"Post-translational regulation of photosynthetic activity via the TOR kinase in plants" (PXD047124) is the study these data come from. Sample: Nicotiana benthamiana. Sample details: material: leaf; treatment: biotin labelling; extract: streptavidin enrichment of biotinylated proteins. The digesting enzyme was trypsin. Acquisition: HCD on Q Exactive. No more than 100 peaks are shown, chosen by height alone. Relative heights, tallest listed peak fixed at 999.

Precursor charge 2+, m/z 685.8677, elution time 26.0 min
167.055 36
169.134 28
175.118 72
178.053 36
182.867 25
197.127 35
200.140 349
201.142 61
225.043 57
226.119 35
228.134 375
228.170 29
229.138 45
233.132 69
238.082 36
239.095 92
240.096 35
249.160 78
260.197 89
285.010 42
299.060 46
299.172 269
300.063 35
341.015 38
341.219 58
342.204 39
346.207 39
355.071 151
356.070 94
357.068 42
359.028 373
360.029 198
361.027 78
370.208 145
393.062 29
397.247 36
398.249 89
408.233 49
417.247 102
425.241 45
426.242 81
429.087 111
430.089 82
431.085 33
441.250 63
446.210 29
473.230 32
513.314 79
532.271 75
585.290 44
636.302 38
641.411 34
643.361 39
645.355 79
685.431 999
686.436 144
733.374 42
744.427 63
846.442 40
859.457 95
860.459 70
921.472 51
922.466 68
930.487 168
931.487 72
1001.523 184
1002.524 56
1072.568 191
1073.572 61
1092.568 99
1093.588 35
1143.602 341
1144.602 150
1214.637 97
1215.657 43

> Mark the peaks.
346.207: y_3 +AQK | 417.247: y_4 +A | 532.271: y_5 +D | 645.355: y_6 +L | 744.427: y_7 +V | 859.457: y_8 +D | 930.487: y_9 +A | 1001.523: y_10 +A | 1072.568: y_11 +A | 1143.602: y_12 +A | 1214.637: y_13 +A | 228.134: b_2 +(cam)-VA | 299.172: b_3 +A | 370.208: b_4 +A | 441.250: b_5 +A | 200.140: a_2 | 201.142: a_2 13C | 229.138: b_2 13C | 860.459: y_8 13C | 931.487: y_9 13C | 1002.524: y_10 13C | 1073.572: y_11 13C | 1144.602: y_12 13C

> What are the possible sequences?
(cam)-VAAAAADVLDAAQK
Confidence: 85%
Competing matches: n/a

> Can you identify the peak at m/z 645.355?
m/z 645.355 represents y_6, namely the last 6 residues (LDAAQK), charge 1+.

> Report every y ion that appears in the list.
y3, y4, y5, y6, y7, y8, y9, y10, y11, y12 and y13.

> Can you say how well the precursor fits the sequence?
The calculated value is m/z 685.8673, and the resulting error is +0.5 ppm.

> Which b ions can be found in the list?
b2, b3, b4 and b5.